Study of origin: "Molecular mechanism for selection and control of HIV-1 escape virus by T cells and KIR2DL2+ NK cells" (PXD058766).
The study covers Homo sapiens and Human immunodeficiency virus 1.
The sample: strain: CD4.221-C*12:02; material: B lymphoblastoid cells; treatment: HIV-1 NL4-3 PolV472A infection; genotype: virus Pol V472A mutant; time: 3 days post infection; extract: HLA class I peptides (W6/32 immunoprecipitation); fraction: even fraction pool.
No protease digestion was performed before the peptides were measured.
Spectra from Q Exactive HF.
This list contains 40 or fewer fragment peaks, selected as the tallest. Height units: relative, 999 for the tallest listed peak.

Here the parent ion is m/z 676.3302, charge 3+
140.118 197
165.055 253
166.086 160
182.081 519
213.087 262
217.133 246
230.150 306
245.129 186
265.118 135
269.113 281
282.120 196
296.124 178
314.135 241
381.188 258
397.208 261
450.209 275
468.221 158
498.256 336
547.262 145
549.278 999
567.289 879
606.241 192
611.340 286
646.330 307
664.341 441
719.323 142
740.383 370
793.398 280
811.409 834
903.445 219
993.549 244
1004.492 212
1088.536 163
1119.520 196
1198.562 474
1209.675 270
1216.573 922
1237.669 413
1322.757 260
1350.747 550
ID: SGHVSVPFPDTYEITKSY, firm, 99%
Formula: C93H135N21O30
Calculated monoisotopic mass: 2025.9684 Da
Share of listed intensity explained: 80%
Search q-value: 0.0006
Protein's organism: Homo sapiens
Order not fixed by the main ion series: S1-H3
Fragment annotation:
- 549.278: b_6-H2O
- 1216.573: y_10
- 567.289: b_6
- 811.409: b_8
- 182.081: y_1
- 1198.562: y_10-H2O
- 664.341: b_7
- 740.383: y_6
- 498.256: y_4
- 646.330: b_7-H2O
- 230.150: int(TK)
- 611.340: y_5
- 269.113: y_2
- 793.398: b_8-H2O
- 450.209: b_5-H2O
- 213.087: int(PD)
- 397.208: y_3
- 381.188: b_4
- 217.133: int(PF-CO)
- 314.135: int(PDT)
- 903.445: y_7
- 1004.492: y_8
- 1119.520: y_9
- 282.120: b_3
- 606.241: int(PDTYE)
- 245.129: int(PF)
- 296.124: int(PDT-H2O)
- 468.221: b_5
- 719.323: int(PDTYEI)
- 265.118: int(TY)